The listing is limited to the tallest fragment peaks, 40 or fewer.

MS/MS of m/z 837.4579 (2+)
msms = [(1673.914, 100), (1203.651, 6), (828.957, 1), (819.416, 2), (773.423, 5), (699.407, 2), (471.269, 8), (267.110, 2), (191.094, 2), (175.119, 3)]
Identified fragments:
175.119: y1
471.269: y5
267.110: b2
1203.651: b11
828.957: precursor-NH3^2
1673.914: precursor
Possible peptides: {"HEVVAVVTRPDAPAGR": 0.60}

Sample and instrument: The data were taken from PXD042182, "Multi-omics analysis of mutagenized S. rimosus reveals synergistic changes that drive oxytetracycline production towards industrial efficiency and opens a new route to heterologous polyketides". The sample is from Streptomyces rimosus subsp. rimosus. The sample: material: cells. Proteins were cut into peptides with trypsin. Mass spectrometer: Q Exactive HF. These are deconvoluted peaks, so an ion of higher charge, the precursor included, can appear at its 1+ m/z.